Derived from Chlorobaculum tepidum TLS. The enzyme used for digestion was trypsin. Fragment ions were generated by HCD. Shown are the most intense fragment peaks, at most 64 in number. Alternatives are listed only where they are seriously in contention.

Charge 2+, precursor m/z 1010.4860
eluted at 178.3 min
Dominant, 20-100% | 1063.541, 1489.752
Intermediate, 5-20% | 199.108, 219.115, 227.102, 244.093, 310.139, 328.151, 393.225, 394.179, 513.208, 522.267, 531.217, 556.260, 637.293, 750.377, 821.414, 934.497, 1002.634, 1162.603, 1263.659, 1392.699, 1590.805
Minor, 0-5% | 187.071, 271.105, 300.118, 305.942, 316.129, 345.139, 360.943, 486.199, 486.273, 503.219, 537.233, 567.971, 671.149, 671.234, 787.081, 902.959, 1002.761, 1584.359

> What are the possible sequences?
GGEWTPETVELALDEFAR 0.99

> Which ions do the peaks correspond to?
393.225  y3
522.267  y4
637.293  y5
750.377  y6
821.414  y7
934.497  y8
1063.541  y9
1162.603  y10
1263.659  y11
1392.699  y12
1489.752  y13
1590.805  y14
244.093  b3
531.217  b5
513.208  b5-H2O
187.071  int(GE)
199.108  int(TP)
227.102  int(PE)
310.139  int(TPE-H2O)
316.129  int(EW)
328.151  int(TPE)
556.260  int(PETVE)

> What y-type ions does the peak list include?
y3, y4, y5, y6, y7, y8, y9, y10, y11, y12, y13 and y14.

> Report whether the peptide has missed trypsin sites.
Zero missed sites.

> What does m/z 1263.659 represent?
m/z 1263.659 is identified as y11, representing the last 11 residues (TVELALDEFAR), charge 1+.